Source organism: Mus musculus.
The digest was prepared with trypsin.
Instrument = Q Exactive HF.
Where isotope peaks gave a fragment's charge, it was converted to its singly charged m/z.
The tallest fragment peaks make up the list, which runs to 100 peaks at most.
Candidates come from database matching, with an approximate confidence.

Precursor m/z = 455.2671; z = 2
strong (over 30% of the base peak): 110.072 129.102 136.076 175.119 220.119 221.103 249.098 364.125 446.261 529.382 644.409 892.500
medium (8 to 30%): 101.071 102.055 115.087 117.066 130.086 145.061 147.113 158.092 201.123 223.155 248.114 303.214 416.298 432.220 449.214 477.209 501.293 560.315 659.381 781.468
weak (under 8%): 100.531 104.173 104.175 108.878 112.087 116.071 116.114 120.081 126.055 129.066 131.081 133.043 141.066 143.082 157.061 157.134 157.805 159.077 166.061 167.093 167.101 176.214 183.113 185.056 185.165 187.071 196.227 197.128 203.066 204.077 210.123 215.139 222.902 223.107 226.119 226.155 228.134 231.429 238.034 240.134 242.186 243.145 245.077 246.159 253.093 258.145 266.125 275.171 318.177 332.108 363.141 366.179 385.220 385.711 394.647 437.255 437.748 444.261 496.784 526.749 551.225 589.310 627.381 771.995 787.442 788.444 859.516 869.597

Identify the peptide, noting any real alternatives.
QHDLLKR
Probability: 99%

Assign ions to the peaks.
[(175.119, "y1"), (303.214, "y2"), (416.298, "y3"), (529.382, "y4"), (644.409, "y5"), (781.468, "y6"), (266.125, "b2"), (158.092, "y1-NH3"), (627.381, "y5-NH3"), (248.114, "b2-H2O"), (249.098, "b2-NH3"), (363.141, "b3-H2O"), (364.125, "b3-NH3"), (477.209, "b4-NH3"), (589.310, "b5-H2O"), (101.071, "a1"), (446.261, "precursor-H2O++"), (242.186, "LK internal"), (253.093, "HD internal"), (366.179, "HDL internal"), (110.072, "imm(H)"), (112.087, "imm(R-NH3)")]

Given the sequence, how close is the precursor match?
The calculated value is m/z 455.2669, and the resulting error is +0.5 ppm.

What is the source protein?
Pericentriolar material 1 protein (Pcm1, Q9R0L6), residues 279 to 285.

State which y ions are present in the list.
y1, y2, y3, y4, y5 and y6.

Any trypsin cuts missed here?
1 in total, after K6.